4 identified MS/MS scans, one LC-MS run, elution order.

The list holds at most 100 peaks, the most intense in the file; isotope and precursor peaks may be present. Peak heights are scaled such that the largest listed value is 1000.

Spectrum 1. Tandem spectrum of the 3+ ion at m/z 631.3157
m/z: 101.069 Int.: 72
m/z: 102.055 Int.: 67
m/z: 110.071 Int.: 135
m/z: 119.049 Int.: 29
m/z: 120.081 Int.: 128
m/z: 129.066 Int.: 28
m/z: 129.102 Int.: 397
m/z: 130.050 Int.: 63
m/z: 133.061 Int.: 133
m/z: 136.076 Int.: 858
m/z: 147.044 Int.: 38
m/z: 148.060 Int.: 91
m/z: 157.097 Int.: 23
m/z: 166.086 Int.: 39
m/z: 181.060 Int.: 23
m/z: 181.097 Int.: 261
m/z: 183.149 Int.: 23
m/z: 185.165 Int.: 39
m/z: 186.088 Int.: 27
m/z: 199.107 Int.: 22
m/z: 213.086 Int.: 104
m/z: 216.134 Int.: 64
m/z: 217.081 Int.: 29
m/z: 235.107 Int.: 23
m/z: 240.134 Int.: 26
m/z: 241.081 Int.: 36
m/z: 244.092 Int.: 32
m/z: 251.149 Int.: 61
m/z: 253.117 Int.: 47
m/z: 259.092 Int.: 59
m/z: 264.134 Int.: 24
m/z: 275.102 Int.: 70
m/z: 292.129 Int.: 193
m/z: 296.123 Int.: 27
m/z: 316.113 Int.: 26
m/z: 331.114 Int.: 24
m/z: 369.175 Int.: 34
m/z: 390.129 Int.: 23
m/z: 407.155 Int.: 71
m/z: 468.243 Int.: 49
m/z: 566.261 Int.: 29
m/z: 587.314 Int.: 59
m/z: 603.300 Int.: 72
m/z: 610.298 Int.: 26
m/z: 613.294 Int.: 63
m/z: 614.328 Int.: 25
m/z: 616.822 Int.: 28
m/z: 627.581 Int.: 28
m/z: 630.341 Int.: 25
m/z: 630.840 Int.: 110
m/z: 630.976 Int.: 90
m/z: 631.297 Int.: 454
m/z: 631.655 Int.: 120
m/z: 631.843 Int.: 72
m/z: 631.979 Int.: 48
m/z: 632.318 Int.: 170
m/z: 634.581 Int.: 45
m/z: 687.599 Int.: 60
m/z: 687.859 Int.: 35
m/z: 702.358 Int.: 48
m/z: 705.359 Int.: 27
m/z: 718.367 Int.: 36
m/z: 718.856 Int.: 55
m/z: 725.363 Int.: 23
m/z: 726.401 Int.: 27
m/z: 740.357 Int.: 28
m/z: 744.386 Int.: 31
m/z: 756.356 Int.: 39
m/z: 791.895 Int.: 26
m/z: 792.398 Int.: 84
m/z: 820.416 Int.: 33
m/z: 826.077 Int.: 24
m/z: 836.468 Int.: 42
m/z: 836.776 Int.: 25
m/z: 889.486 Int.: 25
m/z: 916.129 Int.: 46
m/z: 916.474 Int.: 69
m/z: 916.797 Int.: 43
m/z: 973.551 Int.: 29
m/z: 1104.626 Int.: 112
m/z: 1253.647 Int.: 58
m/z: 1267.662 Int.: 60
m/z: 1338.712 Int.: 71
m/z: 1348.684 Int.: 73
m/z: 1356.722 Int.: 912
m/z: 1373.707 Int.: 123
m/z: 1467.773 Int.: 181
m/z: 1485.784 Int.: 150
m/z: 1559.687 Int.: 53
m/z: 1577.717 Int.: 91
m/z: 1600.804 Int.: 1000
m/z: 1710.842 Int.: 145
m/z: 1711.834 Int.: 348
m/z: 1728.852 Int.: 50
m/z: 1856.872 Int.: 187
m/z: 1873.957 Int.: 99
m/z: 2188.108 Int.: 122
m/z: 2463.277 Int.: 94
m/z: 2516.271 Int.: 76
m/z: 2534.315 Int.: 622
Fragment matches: 166.086 y1 +F, 253.117 y2 +S, 468.243 y4 +SK, 973.551 y8, 1356.722 y12, 1485.784 y13 +E, 1600.804 y14 +D, 1728.852 y15 +Q, 292.129 b2 +YQ, 407.155 b3 +D, 756.356 b13^2, 820.416 b14^2 +K, 235.107 y2-H2O, 1338.712 y12-H2O, 1467.773 y13-H2O, 791.895 y14-H2O^2, 792.398 y14-NH3^2, 1710.842 y15-H2O, 1711.834 y15-NH3, 275.102 b2-NH3, 390.129 b3-NH3, 264.134 a2, 216.134 internal SK, 244.092 internal QD, 101.069 imm. Q, 102.055 imm. E, 110.071 imm. H, 120.081 imm. F, 136.076 imm. Y
Candidate: YQDEPSAQHRLVSKSF
Match probability: 99%
Monoisotopic mass: 1890.9224 Da
Matched intensity: 47%
Order not fixed by the main ion series: P5-Q8, H9-V12

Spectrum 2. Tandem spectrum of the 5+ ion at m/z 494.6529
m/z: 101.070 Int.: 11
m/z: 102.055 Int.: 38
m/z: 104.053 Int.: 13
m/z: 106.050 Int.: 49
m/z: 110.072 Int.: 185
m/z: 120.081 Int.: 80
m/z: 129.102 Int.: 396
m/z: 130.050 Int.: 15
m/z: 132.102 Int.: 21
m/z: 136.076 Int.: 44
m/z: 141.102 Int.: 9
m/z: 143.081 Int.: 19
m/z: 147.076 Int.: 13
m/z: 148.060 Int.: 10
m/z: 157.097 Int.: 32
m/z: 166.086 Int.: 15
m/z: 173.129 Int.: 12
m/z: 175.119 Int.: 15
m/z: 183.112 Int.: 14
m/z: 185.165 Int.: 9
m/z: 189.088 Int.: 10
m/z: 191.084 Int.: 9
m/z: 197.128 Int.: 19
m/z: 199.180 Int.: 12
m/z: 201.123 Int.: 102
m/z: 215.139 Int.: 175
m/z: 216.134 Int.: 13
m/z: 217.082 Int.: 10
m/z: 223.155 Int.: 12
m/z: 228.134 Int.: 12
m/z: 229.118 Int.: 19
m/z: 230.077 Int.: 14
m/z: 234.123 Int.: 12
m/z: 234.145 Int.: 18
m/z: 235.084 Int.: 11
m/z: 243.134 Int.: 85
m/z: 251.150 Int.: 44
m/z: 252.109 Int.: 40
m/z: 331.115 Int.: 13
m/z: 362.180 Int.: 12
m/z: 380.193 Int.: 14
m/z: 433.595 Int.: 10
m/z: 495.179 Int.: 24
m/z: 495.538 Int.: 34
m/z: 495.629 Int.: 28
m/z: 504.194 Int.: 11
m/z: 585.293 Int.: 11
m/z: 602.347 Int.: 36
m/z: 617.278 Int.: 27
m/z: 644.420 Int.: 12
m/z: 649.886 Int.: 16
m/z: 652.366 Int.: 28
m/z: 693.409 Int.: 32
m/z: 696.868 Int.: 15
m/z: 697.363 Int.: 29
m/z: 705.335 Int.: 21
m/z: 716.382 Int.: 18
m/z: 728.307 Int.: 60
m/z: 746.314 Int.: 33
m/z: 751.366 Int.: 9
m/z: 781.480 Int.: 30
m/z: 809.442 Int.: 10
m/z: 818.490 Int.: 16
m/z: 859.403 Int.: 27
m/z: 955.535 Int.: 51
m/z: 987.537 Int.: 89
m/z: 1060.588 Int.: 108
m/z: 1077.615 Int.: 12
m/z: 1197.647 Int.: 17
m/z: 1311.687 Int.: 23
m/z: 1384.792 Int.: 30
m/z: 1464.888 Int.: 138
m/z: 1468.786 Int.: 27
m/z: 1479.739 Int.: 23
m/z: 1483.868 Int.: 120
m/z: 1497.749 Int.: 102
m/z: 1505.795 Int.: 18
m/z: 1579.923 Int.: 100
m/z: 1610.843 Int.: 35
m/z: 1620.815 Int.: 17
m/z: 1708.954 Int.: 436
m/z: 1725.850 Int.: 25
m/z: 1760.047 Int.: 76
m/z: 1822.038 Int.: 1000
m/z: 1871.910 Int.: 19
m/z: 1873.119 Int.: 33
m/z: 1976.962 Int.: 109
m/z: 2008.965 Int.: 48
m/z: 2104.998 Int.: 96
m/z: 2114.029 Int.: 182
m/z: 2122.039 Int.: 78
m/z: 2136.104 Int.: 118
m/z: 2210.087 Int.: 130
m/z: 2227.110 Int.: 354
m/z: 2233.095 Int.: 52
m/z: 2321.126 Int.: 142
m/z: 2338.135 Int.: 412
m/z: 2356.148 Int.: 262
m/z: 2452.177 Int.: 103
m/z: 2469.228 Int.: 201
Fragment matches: 106.050 y1 +S, 234.145 y2 +K, 1060.588 y9, 1197.647 y10 +H, 1311.687 y11 +N, 1497.749 y13 +GE, 1610.843 y14 +L, 1725.850 y15 +D, 1976.962 y17 +NH, 2114.029 y18 +H, 2227.110 y19 +L, 2356.148 y20 +E, 243.134 b2 +IE, 859.403 b7, 705.335 b12^2, 216.134 y2-H2O, 1479.739 y13-H2O, 2210.087 y19-NH3, 2338.135 y20-H2O, 215.139 a2, 2469.228 prec, 362.180 internal ELH-H2O, 380.193 internal ELH, 504.194 internal HNHD, 102.055 imm. E, 110.072 imm. H, 120.081 imm. F
Candidate: IELHNHDLGENHHLRVSFSKS
Match probability: 99%
Monoisotopic mass: 2468.2309 Da
Matched intensity: 39%
Order not fixed by the main ion series: N5-H6, G9-E10, H13-S19

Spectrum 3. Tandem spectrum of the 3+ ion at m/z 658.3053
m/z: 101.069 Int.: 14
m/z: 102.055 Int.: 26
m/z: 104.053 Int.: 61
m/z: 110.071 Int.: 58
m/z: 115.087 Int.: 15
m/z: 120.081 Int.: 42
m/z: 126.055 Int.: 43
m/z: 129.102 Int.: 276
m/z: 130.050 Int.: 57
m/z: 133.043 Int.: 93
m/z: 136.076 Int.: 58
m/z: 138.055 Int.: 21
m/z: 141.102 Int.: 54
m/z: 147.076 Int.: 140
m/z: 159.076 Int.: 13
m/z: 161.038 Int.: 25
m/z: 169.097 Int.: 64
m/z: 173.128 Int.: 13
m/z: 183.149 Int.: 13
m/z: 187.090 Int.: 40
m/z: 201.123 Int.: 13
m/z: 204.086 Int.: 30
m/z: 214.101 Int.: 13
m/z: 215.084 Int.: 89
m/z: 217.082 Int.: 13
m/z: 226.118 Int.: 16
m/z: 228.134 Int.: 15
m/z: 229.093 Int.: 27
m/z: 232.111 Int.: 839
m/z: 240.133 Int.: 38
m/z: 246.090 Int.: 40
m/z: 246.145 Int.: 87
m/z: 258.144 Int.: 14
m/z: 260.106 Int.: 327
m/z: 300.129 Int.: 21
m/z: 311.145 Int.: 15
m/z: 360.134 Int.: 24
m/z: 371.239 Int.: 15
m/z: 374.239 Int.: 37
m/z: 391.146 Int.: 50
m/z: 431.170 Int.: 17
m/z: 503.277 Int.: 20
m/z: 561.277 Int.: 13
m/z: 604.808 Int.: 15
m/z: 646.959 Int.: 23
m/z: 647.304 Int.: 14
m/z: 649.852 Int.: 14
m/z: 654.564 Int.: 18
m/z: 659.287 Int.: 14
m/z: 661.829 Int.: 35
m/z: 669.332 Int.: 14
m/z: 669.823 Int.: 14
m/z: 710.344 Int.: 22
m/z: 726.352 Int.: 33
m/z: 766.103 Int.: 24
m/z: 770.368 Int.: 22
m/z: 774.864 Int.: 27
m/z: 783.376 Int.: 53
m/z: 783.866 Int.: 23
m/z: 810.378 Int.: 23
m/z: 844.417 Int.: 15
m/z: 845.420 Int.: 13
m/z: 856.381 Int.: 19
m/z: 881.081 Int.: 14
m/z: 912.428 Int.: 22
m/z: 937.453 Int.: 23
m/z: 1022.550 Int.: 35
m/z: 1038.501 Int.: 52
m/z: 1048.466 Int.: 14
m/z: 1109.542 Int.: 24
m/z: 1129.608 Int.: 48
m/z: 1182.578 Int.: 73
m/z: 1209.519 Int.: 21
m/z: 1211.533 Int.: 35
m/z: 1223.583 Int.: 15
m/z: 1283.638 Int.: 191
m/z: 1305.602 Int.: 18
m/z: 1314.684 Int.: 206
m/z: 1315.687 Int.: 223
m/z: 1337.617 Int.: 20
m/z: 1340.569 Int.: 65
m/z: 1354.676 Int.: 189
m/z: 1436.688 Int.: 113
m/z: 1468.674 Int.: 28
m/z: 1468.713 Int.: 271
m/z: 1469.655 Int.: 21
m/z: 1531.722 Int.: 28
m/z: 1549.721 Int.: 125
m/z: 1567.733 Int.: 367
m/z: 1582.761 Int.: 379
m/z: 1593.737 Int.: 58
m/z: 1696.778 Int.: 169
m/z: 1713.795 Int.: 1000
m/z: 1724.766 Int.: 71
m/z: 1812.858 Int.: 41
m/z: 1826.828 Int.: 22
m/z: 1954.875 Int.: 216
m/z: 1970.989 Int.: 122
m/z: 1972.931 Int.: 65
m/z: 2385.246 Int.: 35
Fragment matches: 147.076 y1 +Q, 246.145 y2 +V, 374.239 y3 +K, 503.277 y4 +E, 1283.638 y10, 1354.676 y11 +A, 1468.713 y12 +N, 1582.761 y13 +N, 1713.795 y14 +M, 1812.858 y15 +V, 260.106 b2 +C[Carbamidomethyl]V, 391.146 b3 +M, 1826.828 b15, 130.050 y1-NH3, 228.134 y2-H2O, 669.332 y11-NH3^2, 726.352 y12-NH3^2, 783.376 y13-NH3^2, 1696.778 y14-NH3, 133.043 a1, 232.111 a2, 229.093 internal NN, 240.133 internal EK-H2O, 246.090 internal MN, 258.144 internal EK, 300.129 internal NNA, 360.134 internal MNN, 431.170 internal MNNA, 102.055 imm. E, 104.053 imm. M, 136.076 imm. Y
Candidate: C[Carbamidomethyl]VMNNATC[Carbamidomethyl]TRVYEKVQ
Match probability: 99%
Monoisotopic mass: 1971.8965 Da
Matched intensity: 56%
Order not fixed by the main ion series: T7-Y12

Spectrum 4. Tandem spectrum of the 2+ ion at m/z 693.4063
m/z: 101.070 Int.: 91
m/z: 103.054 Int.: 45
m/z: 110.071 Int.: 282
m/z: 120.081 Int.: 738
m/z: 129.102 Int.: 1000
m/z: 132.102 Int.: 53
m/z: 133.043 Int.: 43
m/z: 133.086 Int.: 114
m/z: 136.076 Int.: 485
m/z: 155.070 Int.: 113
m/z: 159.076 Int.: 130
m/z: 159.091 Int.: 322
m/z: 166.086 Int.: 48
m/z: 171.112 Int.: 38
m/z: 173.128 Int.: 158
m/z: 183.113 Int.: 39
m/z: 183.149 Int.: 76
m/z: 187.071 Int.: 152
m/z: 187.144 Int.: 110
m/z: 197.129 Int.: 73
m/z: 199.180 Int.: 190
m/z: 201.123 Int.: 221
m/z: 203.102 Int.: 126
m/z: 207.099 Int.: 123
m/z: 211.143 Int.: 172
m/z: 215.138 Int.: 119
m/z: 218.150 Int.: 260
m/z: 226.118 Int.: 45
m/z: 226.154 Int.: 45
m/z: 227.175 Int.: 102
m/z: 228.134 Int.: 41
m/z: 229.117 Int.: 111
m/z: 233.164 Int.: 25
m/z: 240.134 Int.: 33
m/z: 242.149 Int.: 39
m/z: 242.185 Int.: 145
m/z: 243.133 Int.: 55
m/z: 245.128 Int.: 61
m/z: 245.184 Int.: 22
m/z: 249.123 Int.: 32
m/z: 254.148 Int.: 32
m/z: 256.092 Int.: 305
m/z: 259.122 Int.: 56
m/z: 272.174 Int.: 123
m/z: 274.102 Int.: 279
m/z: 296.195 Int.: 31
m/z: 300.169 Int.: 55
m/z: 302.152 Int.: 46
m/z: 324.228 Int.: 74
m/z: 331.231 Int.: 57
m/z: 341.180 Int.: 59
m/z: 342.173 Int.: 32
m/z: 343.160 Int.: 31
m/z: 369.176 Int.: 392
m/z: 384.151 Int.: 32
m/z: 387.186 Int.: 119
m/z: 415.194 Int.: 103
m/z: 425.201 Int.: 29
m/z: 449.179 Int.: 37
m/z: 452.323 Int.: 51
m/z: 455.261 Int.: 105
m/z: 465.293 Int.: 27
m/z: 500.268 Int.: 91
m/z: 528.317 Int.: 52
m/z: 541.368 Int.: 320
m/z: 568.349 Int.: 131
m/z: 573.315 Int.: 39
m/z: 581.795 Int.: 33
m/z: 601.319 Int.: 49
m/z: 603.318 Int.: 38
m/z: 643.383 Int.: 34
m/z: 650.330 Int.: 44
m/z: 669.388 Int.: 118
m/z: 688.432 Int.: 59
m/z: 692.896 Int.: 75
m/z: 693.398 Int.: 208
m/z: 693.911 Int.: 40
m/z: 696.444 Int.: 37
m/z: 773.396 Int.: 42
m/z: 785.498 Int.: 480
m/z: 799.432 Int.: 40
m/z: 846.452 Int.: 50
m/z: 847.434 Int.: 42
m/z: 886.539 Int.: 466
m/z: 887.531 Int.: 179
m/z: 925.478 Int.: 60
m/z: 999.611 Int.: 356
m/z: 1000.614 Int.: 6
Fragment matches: 218.150 y2 +KA, 331.231 y3 +L, 541.368 y5 +PL, 688.432 y6 +F, 785.498 y7 +P, 886.539 y8 +T, 999.611 y9 +L, 187.071 b2 +DA, 274.102 b3 +S, 387.186 b4 +L, 500.268 b5 +L, 601.319 b6 +T, 201.123 y2-NH3, 256.092 b3-H2O, 369.176 b4-H2O, 159.076 a2, 693.398 prec^2, 183.149 internal PL-CO, 187.144 internal LT-CO, 197.129 internal LT-H2O, 199.180 internal LL-CO, 211.143 internal PL, 215.138 internal LT, 227.175 internal LL, 242.185 internal LK, 245.128 internal PF, 324.228 internal PLL, 452.323 internal PLLK, 455.261 internal PFPL, 568.349 internal PFPLL, 696.444 internal PFPLLK, 120.081 imm. F, 1000.614 y9 13C
Candidate: DASLLTPFPLLKA
Match probability: 99%
Monoisotopic mass: 1384.7966 Da
Matched intensity: 55%
Order not fixed by the main ion series: D1-A2, P9-L10, K12-A13

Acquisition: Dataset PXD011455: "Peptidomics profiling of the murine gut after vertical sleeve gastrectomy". The origin of the sample is Mus musculus. Sample details: extract: 80% acetonitrile supernatant, HLB solid phase extraction, reduced and alkylated peptides. Peptides analyzed as is, no protease digest. Measured on Q Exactive.